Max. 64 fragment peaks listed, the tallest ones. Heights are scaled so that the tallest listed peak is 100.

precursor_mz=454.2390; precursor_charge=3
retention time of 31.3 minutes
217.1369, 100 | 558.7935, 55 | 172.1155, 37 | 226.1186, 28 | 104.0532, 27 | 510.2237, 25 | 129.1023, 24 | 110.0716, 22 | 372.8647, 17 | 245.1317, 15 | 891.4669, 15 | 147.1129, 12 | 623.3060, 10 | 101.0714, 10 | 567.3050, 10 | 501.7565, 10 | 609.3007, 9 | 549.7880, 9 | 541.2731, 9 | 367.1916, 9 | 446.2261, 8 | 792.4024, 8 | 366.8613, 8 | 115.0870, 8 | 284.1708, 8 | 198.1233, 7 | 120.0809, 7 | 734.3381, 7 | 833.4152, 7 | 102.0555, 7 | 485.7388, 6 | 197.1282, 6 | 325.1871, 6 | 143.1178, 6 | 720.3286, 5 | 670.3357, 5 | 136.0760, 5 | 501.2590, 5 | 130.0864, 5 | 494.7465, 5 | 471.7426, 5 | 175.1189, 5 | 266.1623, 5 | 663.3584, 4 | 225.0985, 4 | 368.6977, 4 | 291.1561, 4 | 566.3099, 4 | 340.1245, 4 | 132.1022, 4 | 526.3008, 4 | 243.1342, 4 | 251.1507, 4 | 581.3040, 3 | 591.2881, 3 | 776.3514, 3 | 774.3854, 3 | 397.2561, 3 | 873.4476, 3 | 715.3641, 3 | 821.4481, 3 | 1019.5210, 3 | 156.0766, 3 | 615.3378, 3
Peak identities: 147.1129 y_1, 284.1708 y_2, 397.2561 y_3, 526.3008 y_4, 663.3584 y_5, 792.4024 y_6, 891.4669 y_7, 1019.5210 y_8, 558.7935 y_9²⁺, 372.8647 y_9³⁺, 615.3378 y_10²⁺, 245.1317 b_2, 129.1023 y_1-H2O, 130.0864 y_1-NH3, 266.1623 y_2-H2O, 774.3854 y_6-H2O, 873.4476 y_7-H2O, 501.2590 y_8-H2O²⁺, 501.7565 y_8-NH3²⁺, 549.7880 y_9-H2O²⁺, 217.1369 a_2, 198.1233 internal-PQ-CO, 226.1186 internal-PQ, 243.1342 internal-EL, 251.1507 internal-LH, 325.1871 internal-PQV, 591.2881 internal-PQVEH, 720.3286 internal-PQVEHE, 101.0714 imm(Q), 102.0555 imm(E), 104.0532 imm(M), 110.0716 imm(H)
First choice: MLPQVEHELHK
Confidence: near certain
Elemental formula: C60H97N17O17S
Error: -1.3 ppm
Bond coverage: 10 of 10
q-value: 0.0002
Organism: Paracoccus denitrificans
Order taken from the database: none

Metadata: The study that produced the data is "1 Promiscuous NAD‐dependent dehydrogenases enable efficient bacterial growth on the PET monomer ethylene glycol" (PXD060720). The material is from Paracoccus denitrificans SD1. Digestion: trypsin. Note that the data were acquired on Orbitrap Exploris 480 with HCD fragmentation.